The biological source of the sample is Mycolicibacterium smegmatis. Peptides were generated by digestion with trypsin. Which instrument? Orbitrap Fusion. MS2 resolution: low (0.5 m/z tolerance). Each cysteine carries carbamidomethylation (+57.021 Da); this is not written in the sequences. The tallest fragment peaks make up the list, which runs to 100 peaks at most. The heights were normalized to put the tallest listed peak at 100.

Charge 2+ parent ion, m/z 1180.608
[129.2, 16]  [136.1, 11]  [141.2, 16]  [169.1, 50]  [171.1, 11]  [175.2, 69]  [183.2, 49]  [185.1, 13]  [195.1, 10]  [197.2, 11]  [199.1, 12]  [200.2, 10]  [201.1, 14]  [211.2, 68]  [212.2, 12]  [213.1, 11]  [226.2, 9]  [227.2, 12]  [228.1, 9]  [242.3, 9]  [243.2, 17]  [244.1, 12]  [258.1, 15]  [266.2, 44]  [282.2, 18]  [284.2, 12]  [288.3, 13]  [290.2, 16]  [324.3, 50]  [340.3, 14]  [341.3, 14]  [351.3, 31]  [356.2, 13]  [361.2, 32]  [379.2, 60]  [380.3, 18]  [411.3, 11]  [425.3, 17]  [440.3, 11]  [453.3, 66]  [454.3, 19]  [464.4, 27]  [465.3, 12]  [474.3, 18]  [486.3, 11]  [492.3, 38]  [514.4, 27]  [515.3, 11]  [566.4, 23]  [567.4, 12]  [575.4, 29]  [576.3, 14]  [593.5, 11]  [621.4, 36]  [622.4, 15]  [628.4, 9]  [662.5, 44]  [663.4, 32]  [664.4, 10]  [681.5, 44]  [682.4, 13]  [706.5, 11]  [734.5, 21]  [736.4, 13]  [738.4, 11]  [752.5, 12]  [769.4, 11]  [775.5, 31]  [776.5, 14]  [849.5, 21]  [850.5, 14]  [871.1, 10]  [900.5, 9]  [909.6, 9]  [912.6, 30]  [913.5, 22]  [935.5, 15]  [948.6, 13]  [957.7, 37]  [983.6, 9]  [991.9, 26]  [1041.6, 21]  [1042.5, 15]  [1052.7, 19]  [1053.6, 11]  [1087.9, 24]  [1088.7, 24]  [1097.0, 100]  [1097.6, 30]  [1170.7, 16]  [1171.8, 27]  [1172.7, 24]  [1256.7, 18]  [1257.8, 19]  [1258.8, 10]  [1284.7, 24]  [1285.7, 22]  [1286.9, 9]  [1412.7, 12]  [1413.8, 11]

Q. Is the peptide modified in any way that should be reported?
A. No modification to report.

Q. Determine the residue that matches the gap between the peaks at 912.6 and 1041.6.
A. The peaks are 129.0 apart, matching glutamate (E) with residue mass 129.0.

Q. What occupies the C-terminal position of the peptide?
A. Arginine (R).

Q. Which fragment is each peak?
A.
175.2,y(1) +R
290.2,y(2) +D
361.2,y(3) +A
575.4,y(5) +TL
662.5,y(6) +S
775.5,y(7) +L
912.6,y(8) +H
1041.6,y(9) +E
1170.7,y(10) +E
1284.7,y(11) +N
1412.7,y(12) +Q
1097.0,y(19)^2
169.1,b(2) +PA
266.2,b(3) +P
379.2,b(4) +L
492.3,b(5) +L
621.4,b(6) +E
734.5,b(7) +L
849.5,b(8) +D
948.6,b(9) +V
141.2,a(2)
351.3,a(4)
464.4,a(5)
593.5,a(6)
706.5,a(7)
474.3,y(4) or b(5)-H2O
1171.8,p-H2O^2
380.3,b(4) isotope
576.3,y(5) isotope
622.4,b(6) isotope
776.5,y(7) isotope
850.5,b(8) isotope
913.5,y(8) isotope
1042.5,y(9) isotope
1285.7,y(11) isotope
1413.8,y(12) isotope

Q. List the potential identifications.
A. PAPLLELDVQNEEHLSTLADR [99%]

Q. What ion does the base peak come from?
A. At m/z 1097.0 the ion is y(19)^2, which denotes the last 19 residues (PLLELDVQNEEHLSTLADR), charge 2+.